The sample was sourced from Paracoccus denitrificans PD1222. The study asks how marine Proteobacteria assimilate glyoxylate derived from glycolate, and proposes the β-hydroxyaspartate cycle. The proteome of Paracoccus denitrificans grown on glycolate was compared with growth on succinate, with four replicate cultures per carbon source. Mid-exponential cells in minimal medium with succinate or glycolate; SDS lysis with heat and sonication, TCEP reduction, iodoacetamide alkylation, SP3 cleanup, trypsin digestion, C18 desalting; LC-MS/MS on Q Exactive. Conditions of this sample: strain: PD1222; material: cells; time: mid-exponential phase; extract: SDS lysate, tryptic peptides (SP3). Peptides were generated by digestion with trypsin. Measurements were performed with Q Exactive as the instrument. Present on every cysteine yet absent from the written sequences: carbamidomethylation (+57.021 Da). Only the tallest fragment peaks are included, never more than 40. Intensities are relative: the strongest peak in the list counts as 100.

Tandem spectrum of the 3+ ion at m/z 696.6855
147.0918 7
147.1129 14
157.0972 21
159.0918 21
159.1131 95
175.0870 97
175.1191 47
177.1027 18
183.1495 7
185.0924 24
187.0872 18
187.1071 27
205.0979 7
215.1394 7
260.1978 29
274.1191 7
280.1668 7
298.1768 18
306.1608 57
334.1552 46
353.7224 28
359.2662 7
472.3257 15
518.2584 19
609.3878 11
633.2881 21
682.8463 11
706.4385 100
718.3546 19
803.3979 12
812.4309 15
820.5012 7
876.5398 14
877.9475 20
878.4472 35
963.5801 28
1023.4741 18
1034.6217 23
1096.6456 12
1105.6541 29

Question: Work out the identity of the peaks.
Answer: y1 (147.1129), y2 (260.1978), y3 (359.2662), y6 (706.4385), y6++ (353.7224), y7 (820.5012), y9 (1096.6456), y14++ (812.4309), y15++ (877.9475), b2 (334.1552), a2 (306.1608), W immonium (159.0918), y15++ isotope (878.4472)

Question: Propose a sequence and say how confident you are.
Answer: FWMGFGEHYINVFTVLK (prob. 99%)
Probable co-eluting peptide: SPLSLAEEHVATEAMLAASGIPHAILR [z=4] - y1 (175.1191), b2 (185.0924), b3 (298.1768), y4 (472.3257), y5 (609.3878), y8 (876.5398), y9 (963.5801), y11 (1105.6541)